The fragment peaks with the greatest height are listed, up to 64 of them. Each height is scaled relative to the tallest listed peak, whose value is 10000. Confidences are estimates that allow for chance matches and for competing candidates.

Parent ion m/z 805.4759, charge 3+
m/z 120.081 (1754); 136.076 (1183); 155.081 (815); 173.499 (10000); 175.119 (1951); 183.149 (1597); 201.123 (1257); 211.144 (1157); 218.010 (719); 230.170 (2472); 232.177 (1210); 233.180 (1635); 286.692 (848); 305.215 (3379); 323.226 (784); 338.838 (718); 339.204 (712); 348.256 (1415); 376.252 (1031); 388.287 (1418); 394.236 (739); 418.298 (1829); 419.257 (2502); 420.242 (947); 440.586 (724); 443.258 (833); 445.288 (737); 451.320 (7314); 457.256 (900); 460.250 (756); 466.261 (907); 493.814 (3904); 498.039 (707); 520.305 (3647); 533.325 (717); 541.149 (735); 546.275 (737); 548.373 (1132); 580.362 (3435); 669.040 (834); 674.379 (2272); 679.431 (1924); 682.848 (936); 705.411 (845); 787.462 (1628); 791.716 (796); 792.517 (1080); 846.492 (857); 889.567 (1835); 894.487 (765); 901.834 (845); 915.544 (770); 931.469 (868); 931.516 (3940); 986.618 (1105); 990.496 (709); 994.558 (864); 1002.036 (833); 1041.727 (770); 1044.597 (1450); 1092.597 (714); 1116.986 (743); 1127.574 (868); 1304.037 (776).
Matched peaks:
451.320: y1 +K(tmtpro)
580.362: y2 +E
679.431: y3 +V
792.517: y4 +L
889.567: y5 +P
445.288: y5++
986.618: y6 +P
493.814: y6++
419.257: b1 +(tmtpro)-N
520.305: b2 +T
674.379: b4 +PG
787.462: b5 +L
931.516: b7 +SG
1044.597: b8 +L
305.215: tag ion
Proposed peptides: {"(tmtpro)-NTPGLSGLVDLGPPLVEK(tmtpro)": 0.99}
PTMs: a TMTpro tag on the N-terminus and a TMTpro tag on K18
Calculated mass: 2413.4078 Da
Stretches of unproven order: P3-G4, S6-G7, V9-G12

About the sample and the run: The sample was sourced from Rattus norvegicus. Conditions of this sample: material: whole brain. Digested with trypsin. Peptides were fragmented with HCD and the spectra were recorded on Orbitrap Fusion.